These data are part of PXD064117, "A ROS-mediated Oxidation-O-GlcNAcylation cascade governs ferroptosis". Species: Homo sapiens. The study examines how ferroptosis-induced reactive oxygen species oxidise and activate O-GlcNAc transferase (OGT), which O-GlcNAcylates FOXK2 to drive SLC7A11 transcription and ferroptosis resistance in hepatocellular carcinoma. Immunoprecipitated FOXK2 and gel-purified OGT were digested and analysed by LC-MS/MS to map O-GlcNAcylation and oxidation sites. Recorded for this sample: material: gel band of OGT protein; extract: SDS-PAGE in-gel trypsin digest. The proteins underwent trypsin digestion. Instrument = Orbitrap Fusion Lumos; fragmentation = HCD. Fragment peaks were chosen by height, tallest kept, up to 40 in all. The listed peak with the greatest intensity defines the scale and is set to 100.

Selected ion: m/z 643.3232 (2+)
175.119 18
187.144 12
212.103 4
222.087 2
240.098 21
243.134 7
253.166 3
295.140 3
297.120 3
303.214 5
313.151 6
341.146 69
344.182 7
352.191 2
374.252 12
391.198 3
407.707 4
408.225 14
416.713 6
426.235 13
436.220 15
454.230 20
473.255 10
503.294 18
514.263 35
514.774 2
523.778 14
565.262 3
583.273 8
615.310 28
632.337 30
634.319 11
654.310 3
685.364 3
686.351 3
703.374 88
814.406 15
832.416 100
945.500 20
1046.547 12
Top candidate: (pyro)-QQTLEAEEAKR (confidence 0.99)
Modifications: cyclisation to pyroglutamate on the N-terminus
Elemental formula: C53H88N16O21
Monoisotopic mass: 1284.6310 Da
Bond coverage: 9 of 10
From protein: Drebrin (DBN1, Q16643)
Protein positions: 239-249
Taxon: Homo sapiens
Neutral mass: 1284.632 Da
Fragment annotation:
- 175.12: y(1)
- 303.21: y(2)
- 374.25: y(3)
- 503.29: y(4)
- 632.34: y(5)
- 703.37: y(6)
- 352.19: y(6) 2+
- 832.42: y(7)
- 416.71: y(7) 2+
- 945.50: y(8)
- 473.26: y(8) 2+
- 1046.55: y(9)
- 523.78: y(9) 2+
- 240.10: b(2)
- 341.15: b(3)
- 454.23: b(4)
- 583.27: b(5)
- 654.31: b(6)
- 615.31: y(5)-NH3
- 685.36: y(6)-H2O
- 686.35: y(6)-NH3
- 814.41: y(7)-H2O
- 407.71: y(7)-H2O 2+
- 514.77: y(9)-H2O 2+
- 222.09: b(2)-H2O
- 436.22: b(4)-H2O
- 565.26: b(5)-H2O
- 212.10: a(2)
- 313.15: a(3)
- 426.24: a(4)
- 634.32: precursor-H2O 2+
- 243.13: internal LE
- 344.18: internal TLE